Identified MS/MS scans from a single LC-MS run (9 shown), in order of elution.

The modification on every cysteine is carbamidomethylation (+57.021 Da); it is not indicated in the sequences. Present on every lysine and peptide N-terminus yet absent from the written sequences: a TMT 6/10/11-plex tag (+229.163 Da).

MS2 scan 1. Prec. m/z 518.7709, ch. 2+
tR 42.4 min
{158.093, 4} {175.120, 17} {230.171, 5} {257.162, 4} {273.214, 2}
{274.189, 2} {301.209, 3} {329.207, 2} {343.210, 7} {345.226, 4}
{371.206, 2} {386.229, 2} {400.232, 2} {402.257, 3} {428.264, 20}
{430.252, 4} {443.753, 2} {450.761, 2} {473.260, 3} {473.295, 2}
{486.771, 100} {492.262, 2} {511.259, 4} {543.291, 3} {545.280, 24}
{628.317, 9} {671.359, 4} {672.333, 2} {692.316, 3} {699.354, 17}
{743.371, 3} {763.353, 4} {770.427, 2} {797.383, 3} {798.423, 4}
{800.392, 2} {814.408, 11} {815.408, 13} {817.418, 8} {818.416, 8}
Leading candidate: AEDM[Oxidation]AVR
P(correct): 99%
Close rivals: nothing close
Monoisotopic mass: 1035.5222 Da
Mass error: +4.9 ppm
Organism: Desulfitobacterium hafniense
Marked peaks: y_1-NH3 158.093 | y_1 175.120 | intact tag 230.171 | y_2-NH3 257.162 | a_1 273.214 | y_2 274.189 | b_1 301.209 | y_3 345.226 | a_2 402.257 | y_4-CH4SO 428.264 | b_2 430.252 | p-CH4SO++ 486.771 | y_4 492.262 | y_5-CH4SO 543.291 | b_3 545.280 | b_4-CH4SO 628.317 | y_6-CH4SO 672.333 | b_4 692.316 | b_5-CH4SO 699.354 | b_5 763.353 | b_6-CH4SO 798.423

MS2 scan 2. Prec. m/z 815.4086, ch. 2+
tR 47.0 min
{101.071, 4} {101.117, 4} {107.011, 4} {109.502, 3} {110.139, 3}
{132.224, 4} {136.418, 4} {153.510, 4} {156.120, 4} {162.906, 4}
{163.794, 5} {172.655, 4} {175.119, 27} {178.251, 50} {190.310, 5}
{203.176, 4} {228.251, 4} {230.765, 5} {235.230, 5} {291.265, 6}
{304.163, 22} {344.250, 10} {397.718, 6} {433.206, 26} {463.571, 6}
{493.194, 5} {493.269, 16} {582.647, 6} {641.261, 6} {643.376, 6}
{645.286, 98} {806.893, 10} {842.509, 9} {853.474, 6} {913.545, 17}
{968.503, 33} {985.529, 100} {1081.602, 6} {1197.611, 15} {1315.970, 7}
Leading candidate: RQENLDPDEER
P(correct): 99%
Close rivals: nothing close
Monoisotopic mass: 1628.7957 Da
Mass error: +4.2 ppm
Organism: Desulfitobacterium hafniense
Marked peaks: imm Q 101.071 | y_1 175.119 | y_2 304.163 | y_3 433.206 | b_6++ 493.269 | b_3 643.376 | y_5 645.286 | p-NH3++ 806.893 | b_5-NH3 853.474 | b_6-NH3 968.503 | b_6 985.529 | b_8 1197.611

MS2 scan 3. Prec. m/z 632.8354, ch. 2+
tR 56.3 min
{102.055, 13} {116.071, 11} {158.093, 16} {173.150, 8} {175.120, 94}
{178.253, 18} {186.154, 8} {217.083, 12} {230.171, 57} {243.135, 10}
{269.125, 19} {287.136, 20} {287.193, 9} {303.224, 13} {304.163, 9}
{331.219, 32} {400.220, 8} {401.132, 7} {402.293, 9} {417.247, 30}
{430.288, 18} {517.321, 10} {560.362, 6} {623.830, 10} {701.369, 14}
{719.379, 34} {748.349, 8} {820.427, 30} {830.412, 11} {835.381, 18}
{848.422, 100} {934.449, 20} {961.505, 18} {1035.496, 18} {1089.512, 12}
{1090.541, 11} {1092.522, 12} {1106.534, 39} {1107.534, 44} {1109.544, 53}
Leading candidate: TVSDSEIER
P(correct): 99%
Close rivals: nothing close
Monoisotopic mass: 1263.6510 Da
Mass error: +4.2 ppm
Organism: Desulfitobacterium hafniense
Marked peaks: imm E 102.055 | y_1-NH3 158.093 | y_1 175.120 | internal SE 217.083 | intact tag 230.171 | internal EI 243.135 | y_2-NH3 287.136 | a_1 303.224 | y_2 304.163 | b_1 331.219 | y_3-NH3 400.220 | a_2 402.293 | y_3 417.247 | b_2 430.288 | b_3 517.321 | p-H2O++ 623.830 | b_5-H2O 701.369 | b_5 719.379 | y_6 748.349 | a_6 820.427 | b_6-H2O 830.412 | y_7 835.381 | b_6 848.422 | y_8 934.449 | b_7 961.505 | b_8 1090.541

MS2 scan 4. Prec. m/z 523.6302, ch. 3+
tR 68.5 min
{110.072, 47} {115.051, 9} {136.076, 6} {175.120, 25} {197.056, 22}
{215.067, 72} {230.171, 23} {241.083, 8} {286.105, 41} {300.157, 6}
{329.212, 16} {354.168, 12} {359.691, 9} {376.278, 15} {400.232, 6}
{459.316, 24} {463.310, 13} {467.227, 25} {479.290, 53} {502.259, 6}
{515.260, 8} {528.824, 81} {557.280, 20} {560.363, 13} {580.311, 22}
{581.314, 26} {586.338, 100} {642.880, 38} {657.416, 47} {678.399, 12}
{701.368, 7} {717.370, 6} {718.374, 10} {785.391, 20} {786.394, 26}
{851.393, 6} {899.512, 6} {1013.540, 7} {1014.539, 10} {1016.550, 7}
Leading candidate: RDSIEEFSK
P(correct): 90%
Close rivals: nothing close
Monoisotopic mass: 1567.8612 Da
Mass error: +4.8 ppm
Organism: Desulfitobacterium hafniense
Marked peaks: intact tag 230.171 | y_1 376.278 | y_2 463.310

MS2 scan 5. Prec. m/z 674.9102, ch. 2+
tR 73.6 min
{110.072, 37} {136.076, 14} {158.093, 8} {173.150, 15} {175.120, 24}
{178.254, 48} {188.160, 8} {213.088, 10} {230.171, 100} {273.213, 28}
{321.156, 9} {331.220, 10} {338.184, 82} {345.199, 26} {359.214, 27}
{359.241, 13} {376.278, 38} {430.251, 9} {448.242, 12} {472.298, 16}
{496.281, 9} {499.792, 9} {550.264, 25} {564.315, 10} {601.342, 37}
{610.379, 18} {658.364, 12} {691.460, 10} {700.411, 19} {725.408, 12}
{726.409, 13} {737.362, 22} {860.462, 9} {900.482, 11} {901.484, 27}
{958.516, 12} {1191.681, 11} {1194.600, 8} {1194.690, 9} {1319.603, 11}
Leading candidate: EAIDTTIK
P(correct): 90%
Close rivals: nothing close
Monoisotopic mass: 1347.8015 Da
Mass error: +3.2 ppm
Organism: Desulfitobacterium hafniense
Marked peaks: intact tag 230.171 | a_1 331.220 | b_1 359.214 | y_1 376.278 | b_2 430.251 | b_4 658.364 | y_4 691.460 | b_6 860.462

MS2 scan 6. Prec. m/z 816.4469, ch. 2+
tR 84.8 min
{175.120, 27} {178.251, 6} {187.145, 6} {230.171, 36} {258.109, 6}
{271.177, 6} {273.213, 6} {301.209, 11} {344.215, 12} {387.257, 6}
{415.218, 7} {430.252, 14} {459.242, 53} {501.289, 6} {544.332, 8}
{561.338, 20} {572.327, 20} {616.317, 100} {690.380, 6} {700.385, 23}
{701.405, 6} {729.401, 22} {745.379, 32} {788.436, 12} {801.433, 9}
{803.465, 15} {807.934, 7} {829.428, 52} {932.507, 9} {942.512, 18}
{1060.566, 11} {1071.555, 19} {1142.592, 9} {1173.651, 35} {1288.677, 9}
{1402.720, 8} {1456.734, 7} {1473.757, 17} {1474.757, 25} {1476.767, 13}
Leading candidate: NDLQEIEATTIR
P(correct): 99%
Close rivals: nothing close
Monoisotopic mass: 1630.8729 Da
Mass error: +3.9 ppm
Organism: Desulfitobacterium hafniense
Marked peaks: y_1 175.120 | intact tag 230.171 | internal QE 258.109 | y_2-NH3 271.177 | b_1 344.215 | internal IEAT 415.218 | b_2 459.242 | a_3 544.332 | y_5 561.338 | b_3 572.327 | y_6 690.380 | b_4 700.385 | a_5 801.433 | y_7 803.465 | p-NH3++ 807.934 | b_5 829.428 | y_8 932.507 | b_6 942.512 | y_9 1060.566 | b_7 1071.555 | b_8 1142.592 | y_10 1173.651 | y_11 1288.677

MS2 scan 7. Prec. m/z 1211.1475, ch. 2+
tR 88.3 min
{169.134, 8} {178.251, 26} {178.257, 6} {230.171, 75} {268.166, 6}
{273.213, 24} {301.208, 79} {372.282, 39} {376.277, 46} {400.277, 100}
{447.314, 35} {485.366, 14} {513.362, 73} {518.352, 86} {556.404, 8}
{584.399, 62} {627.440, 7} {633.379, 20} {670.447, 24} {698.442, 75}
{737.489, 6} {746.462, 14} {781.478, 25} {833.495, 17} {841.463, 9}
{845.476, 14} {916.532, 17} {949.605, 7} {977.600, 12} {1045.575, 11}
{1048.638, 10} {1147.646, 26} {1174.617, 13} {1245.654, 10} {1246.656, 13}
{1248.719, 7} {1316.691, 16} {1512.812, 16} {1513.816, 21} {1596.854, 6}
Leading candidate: AVLANM[Oxidation]PVAAEEM[Oxidation]SLDAAK
P(correct): 99%
Close rivals: nothing close
Monoisotopic mass: 2420.2697 Da
Mass error: +4.4 ppm
Organism: Desulfitobacterium hafniense
Marked peaks: intact tag 230.171 | internal PVA 268.166 | a_1 273.213 | b_1 301.208 | a_2 372.282 | y_1 376.277 | b_2 400.277 | y_2 447.314 | a_3 485.366 | b_3 513.362 | y_3 518.352 | a_4 556.404 | b_4 584.399 | y_4 633.379 | a_5 670.447 | b_5 698.442 | y_5 746.462 | b_6-CH4SO 781.478 | y_6 833.495 | b_6 845.476 | y_7-CH4SO 916.532 | b_8-CH4SO 977.600 | y_8-CH4SO 1045.575 | b_9-CH4SO 1048.638 | y_9-CH4SO 1174.617 | y_10-CH4SO 1245.654 | y_10-CH4SO isotope 1246.656 | b_11-CH4SO 1248.719 | y_11-CH4SO 1316.691 | y_13-CH4SO 1512.812 | y_13-CH4SO isotope 1513.816

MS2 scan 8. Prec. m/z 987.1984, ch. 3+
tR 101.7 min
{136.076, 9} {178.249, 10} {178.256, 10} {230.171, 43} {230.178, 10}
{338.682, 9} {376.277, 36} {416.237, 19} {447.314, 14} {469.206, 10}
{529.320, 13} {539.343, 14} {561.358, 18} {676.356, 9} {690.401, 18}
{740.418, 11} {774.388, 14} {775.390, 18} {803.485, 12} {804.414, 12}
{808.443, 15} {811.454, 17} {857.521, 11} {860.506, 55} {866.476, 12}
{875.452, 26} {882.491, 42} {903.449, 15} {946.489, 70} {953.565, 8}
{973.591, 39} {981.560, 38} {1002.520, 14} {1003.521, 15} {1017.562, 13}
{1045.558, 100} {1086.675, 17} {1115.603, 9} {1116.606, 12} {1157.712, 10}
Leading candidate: GELM[Oxidation]QAAVPEGQGAM[Oxidation]AAILGLENAK
P(correct): 99%
Close rivals: nothing close
Monoisotopic mass: 2958.5560 Da
Mass error: +5.9 ppm
Organism: Desulfitobacterium hafniense
Marked peaks: intact tag 230.171 | y_1 376.277 | b_2 416.237 | y_2 447.314 | internal PEGQG 469.206 | b_3 529.320 | y_3 561.358 | b_4 676.356 | y_4 690.401 | b_5-CH4SO 740.418 | y_5 803.485 | b_5 804.414 | b_6-CH4SO 811.454 | y_6 860.506 | b_6 875.452 | b_7-CH4SO 882.491 | b_7 946.489 | y_7 973.591 | b_8-CH4SO 981.560 | a_8 1017.562 | b_8 1045.558 | y_8 1086.675 | y_9 1157.712

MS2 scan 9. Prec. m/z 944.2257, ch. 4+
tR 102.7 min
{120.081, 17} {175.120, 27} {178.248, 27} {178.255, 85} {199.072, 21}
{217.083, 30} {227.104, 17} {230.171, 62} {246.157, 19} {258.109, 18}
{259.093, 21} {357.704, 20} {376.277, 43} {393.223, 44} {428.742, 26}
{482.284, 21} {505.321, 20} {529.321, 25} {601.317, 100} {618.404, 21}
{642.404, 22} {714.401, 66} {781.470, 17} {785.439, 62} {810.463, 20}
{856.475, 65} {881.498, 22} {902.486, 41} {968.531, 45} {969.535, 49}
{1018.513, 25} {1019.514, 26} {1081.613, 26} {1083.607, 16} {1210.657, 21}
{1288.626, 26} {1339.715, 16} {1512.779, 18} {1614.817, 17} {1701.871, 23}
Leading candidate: GAQDLAASSEELAASSEQVSTSSQEISASIQHVAR
P(correct): 90%
Close rivals: nothing close
Monoisotopic mass: 3772.8554 Da
Mass error: +4.8 ppm
Organism: Desulfitobacterium hafniense
Marked peaks: y_1 175.120 | internal SE-H2O 199.072 | internal SE 217.083 | intact tag 230.171 | y_2 246.157 | internal EQ 258.109 | internal EE 259.093 | y_4 482.284 | b_4 601.317 | b_5 714.401 | b_6 785.439 | y_7 810.463 | b_7 856.475 | y_8 881.498 | y_9 968.531 | y_9 isotope 969.535 | y_10 1081.613 | y_11 1210.657 | b_11 1288.626 | y_14 1512.779

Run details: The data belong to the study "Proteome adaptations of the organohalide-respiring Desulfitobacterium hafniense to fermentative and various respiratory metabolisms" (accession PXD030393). The origin of the sample is Desulfitobacterium hafniense DCB-2. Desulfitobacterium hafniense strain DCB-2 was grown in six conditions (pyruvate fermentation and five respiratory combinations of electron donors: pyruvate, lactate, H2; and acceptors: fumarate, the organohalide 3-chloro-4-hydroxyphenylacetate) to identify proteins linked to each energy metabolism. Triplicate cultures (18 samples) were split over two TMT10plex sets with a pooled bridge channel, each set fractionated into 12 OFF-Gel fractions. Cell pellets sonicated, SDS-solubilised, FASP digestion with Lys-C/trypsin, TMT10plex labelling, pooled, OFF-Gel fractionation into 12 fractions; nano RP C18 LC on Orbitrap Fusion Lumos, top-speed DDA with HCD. Conditions of this sample: strain: DCB-2; material: cells; extract: OFF-Gel peptide fraction; fraction: 01. Enzymatic digestion was performed using trypsin. Fragmentation by HCD; spectra measured on Orbitrap Fusion Lumos.